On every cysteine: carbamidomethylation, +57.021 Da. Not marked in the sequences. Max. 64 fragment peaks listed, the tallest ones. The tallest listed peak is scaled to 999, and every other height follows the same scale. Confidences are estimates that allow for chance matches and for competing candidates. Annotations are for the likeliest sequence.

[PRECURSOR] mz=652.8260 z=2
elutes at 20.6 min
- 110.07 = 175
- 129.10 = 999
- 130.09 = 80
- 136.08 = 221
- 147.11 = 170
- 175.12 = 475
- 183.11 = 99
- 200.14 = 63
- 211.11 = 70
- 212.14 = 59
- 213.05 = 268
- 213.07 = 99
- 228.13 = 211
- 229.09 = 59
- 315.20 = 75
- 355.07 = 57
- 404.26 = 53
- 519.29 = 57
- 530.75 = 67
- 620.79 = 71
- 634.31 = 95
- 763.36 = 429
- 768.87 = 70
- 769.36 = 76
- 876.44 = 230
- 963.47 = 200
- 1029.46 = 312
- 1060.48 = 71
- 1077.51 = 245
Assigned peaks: y1 +R at 175.12, y3 +TK at 404.26, y4 +D at 519.29, y5 +D at 634.31, y6 +E at 763.36, y7 +I at 876.44, y8 +S at 963.47, y9 +N at 1077.51, b2 +LN at 228.13, y9-NH3++ at 530.75, b2-NH3 at 211.11, a2 at 200.14, internal NN at 229.09
Hits: {"LNNSIEDDTKR": "99%"}
Calculated mass: 1303.6368 Da
Error: +0.5 ppm
Intensity explained: 44%
Bond coverage: 8 of 10
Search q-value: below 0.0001
Measured neutral mass: 1303.637 Da
Order taken from the database: L1-N2, T9-K10

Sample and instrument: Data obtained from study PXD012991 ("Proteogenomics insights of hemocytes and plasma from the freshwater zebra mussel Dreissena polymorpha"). Sample source (organism): Dreissena polymorpha. The protease here was trypsin. The instrument in this experiment was Q Exactive.